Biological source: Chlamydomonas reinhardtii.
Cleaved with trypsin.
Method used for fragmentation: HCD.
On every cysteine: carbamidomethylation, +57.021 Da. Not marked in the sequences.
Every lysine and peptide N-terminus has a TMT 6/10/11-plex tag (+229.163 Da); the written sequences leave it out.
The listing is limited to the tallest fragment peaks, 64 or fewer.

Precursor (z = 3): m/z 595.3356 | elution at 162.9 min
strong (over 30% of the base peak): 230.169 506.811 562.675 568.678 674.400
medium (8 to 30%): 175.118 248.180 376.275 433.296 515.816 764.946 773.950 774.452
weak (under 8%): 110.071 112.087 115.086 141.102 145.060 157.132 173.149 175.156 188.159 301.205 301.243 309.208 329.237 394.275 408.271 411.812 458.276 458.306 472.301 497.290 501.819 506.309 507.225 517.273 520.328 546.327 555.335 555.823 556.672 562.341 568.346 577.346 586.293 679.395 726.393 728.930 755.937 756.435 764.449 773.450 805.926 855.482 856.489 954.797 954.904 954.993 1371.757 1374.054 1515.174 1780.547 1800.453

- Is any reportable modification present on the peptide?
  Yes. To report: phosphorylation on S5.

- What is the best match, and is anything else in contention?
  VEKQS(ph)PGSGK
Match confidence: 0.99
Other possibilities: none in contention

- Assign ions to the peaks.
  int(GS) at 145.060 | cleaved tag at 230.169 | a1 at 301.243 | b1 at 329.237 | y1 at 376.275 | b3++ at 408.271 | y2 at 433.296 | b2 at 458.276 | b4++ at 472.301 | b5-H3PO4++ at 506.811 | y3 at 520.328 | b6-H3PO4++ at 555.335 | precursor-H3PO4+++ at 562.675 | y4 at 577.346 | y5 at 674.400 | y9-H3PO4++ at 679.395

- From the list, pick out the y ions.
  y1, y2, y3, y4 and y5.

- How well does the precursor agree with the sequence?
  With a calculated m/z of 595.3356, the error comes to 0.0 ppm.